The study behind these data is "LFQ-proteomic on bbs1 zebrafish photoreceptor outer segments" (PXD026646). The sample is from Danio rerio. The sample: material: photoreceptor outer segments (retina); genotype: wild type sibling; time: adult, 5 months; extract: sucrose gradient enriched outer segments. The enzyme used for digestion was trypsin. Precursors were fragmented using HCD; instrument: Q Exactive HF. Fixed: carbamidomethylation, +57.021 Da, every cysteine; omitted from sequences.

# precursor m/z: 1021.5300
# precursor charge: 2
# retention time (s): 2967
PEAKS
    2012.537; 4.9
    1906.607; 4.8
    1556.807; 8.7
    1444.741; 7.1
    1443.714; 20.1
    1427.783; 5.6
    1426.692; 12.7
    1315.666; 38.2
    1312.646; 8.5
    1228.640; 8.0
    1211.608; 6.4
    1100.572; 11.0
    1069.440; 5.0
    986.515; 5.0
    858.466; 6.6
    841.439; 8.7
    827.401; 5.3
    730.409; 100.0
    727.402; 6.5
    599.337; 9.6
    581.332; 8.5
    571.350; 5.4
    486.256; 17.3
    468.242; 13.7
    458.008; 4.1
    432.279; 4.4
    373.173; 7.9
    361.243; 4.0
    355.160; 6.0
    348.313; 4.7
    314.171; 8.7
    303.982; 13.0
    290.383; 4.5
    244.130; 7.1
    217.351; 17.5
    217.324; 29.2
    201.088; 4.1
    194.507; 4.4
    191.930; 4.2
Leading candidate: TAAELLQSQNQQPGGSATLK [secure]
Molecular formula: C85H144N26O32
Backbone bonds with an ion: 12 of 19
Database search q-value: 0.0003
Protein: Septin (septin6, A0A8M2BKJ6)
Precursor neutral mass: 2041.045 Da
Residues whose order the peaks leave open: T1-A3, P13-S16, T18-K20
Assignments:
| m/z | ion |
|---|---|
| 201.088 | int(AE) |
| 244.130 | b3 |
| 314.171 | int(AEL) |
| 355.160 | b4-H2O |
| 361.243 | y3 |
| 373.173 | b4 |
| 432.279 | y4 |
| 468.242 | b5-H2O |
| 486.256 | b5 |
| 581.332 | b6-H2O |
| 599.337 | b6 |
| 727.402 | b7 |
| 730.409 | y8 |
| 841.439 | y9-NH3 |
| 858.466 | y9 |
| 986.515 | y10 |
| 1100.572 | y11 |
| 1211.608 | y12-NH3 |
| 1228.640 | y12 |
| 1312.646 | b12 |
| 1315.666 | y13 |
| 1426.692 | y14-NH3 |
| 1443.714 | y14 |
| 1556.807 | y15 |